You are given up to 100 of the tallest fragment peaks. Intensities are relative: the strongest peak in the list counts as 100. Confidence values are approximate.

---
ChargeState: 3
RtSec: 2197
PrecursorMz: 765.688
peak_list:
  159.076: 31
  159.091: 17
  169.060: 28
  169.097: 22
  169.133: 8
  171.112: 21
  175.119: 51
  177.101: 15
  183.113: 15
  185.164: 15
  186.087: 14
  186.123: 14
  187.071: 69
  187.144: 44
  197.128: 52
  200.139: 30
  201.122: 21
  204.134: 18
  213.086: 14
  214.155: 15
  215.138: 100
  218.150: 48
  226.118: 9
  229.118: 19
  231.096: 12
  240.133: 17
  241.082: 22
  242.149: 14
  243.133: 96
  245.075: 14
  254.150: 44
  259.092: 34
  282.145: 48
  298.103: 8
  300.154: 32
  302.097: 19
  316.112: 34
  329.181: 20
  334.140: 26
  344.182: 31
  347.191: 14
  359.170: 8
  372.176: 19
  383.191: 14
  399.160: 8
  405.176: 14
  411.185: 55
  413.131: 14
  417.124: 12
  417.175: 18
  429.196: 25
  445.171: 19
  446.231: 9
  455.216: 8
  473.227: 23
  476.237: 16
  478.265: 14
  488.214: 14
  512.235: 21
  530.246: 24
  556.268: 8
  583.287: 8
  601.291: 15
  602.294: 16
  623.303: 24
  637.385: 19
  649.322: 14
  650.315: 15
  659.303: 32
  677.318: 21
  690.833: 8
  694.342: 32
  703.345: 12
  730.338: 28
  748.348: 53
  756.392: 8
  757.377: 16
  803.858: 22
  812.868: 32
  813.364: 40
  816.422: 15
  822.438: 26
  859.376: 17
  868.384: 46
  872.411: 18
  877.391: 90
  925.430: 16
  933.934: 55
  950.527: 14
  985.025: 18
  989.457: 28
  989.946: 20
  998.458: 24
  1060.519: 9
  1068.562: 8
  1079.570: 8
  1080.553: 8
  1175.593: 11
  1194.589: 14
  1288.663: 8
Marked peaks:
159.076 a2
169.060 b2-H2O
187.071 b2
200.139 y2-H2O
201.122 y2-NH3
218.150 y2
282.145 b3-H2O
300.154 b3
329.181 y3-H2O
347.191 y3
372.176 EIE internal
411.185 b4-H2O
417.124 DE[+57.0215]D internal
429.196 b4
476.237 y4
623.303 y5
677.318 y6-NH3
690.833 y11++
694.342 y6
748.348 y12++
803.858 y13-H2O++
812.868 y13++
813.364 y13++ isotope
822.438 y7
868.384 y14-H2O++
877.391 y14++
925.430 y15-NH3++
933.934 y15++
950.527 y8
989.457 y16-H2O++
989.946 y16-NH3++
998.458 y16++
1079.570 y9
1194.589 y10
Top candidate: EGLEIEEDE[+57.0215]DEKKAFEEAK (70%); else EGLEIEEDED[+57.0215]EKKAFEEAK (10%); else EGLEIEED[+57.0215]EDEKKAFEEAK (5%)
Positional isomers that this scan does not fully resolve.
Source protein: Heat shock protein 90 (Q5DK78); Precursor neutral mass: 2294.042 Da

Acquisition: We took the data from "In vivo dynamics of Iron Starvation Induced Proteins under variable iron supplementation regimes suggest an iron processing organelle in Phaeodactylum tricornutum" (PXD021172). Source species: Phaeodactylum tricornutum. Recorded for this sample: material: cells. Protein digestion was performed with trypsin. The spectra were recorded on Q Exactive Plus.